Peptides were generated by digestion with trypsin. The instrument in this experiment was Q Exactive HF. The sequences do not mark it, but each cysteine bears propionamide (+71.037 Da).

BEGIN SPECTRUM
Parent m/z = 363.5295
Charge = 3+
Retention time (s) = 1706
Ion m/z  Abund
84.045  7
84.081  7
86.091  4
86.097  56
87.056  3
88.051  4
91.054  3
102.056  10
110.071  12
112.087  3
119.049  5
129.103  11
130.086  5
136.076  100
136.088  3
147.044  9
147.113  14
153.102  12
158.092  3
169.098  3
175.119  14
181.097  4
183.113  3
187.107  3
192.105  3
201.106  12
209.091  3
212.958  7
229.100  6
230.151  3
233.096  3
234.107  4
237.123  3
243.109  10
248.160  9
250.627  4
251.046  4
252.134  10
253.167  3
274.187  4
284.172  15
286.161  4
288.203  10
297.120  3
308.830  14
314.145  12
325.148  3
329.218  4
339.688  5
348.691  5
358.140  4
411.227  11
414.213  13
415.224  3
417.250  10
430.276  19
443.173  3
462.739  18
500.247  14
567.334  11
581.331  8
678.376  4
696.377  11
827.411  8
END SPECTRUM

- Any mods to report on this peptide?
  No modification to report.

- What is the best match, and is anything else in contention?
  NQAPPGLYTK
Reliability: 99%
Other contenders: none found

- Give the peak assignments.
  84.045 is imm(Q-NH3) | 84.081 is imm(K-NH3) | 86.097 is imm(L/I) | 87.056 is a(1) | 129.103 is y(1)-H2O | 130.086 is y(1)-NH3 | 136.076 is imm(Y) | 147.113 is y(1) | 169.098 is int. AP | 230.151 is y(2)-H2O | 243.109 is b(2) | 248.160 is y(2) | 252.134 is int. PPG | 297.120 is b(3)-NH3 | 314.145 is b(3) | 411.227 is y(3) | 415.224 is y(8)-NH3(2+) | 581.331 is y(5) | 678.376 is y(6)

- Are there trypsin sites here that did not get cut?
  None present.

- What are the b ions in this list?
  b2 and b3.

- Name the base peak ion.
  Peak at m/z 136.076, assigned imm(Y): the immonium ion of tyrosine.

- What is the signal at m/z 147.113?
  The peak at m/z 147.113 belongs to y(1), i.e. the last residue (K), charge 1+.